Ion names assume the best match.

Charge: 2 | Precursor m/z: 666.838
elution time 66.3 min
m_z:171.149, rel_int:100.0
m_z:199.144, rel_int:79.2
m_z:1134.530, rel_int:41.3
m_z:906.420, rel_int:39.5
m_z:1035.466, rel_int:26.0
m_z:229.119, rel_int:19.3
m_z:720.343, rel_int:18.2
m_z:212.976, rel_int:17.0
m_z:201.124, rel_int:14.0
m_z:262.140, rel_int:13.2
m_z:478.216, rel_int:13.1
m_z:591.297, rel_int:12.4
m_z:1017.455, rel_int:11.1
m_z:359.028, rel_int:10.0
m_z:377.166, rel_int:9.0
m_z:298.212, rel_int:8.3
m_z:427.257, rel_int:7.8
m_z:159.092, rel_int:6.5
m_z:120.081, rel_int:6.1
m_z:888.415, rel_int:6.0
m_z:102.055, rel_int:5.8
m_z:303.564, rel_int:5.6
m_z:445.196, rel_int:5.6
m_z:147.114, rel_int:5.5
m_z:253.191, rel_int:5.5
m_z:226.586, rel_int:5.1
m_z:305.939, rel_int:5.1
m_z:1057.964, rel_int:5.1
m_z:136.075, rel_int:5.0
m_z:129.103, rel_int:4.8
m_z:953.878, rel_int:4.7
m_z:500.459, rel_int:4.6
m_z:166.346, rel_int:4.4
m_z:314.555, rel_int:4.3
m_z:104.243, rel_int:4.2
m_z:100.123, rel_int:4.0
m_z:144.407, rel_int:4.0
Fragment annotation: y1 +K at 147.114, y2 +D at 262.140, y3 +D at 377.166, y4 +T at 478.216, y5 +L at 591.297, y6 +E at 720.343, y7 +W at 906.420, y8 +E at 1035.466, y9 +V at 1134.530, b2 +VV at 199.144, b3 +V at 298.212, b4 +E at 427.257, y1-H2O at 129.103, y7-H2O at 888.415, y7-NH3(2+) at 445.196, y8-H2O at 1017.455, a2 at 171.149, internal VE-CO at 201.124, internal VE at 229.119, immonium E at 102.055, immonium W at 159.092
Putative peptide: VVVEWELTDDK, 0.99
Modified residues: none
Calculated mass: 1331.6609 Da
Intensity explained: 82%
Cleavages seen: 9 of 10
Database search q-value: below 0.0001
Source protein: NPC intracellular cholesterol transporter 2 (NPC2, P79345)
Precursor neutral mass: 1331.661 Da

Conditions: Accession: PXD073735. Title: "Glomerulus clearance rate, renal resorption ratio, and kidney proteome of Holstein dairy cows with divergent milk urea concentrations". Sample from Bos taurus. Experimental condition: strain: German Holstein; material: kidney cortex and medulla; medium: total mixed ration, 15% crude protein. The proteins underwent trypsin digestion. Acquisition was done on Q Exactive HF.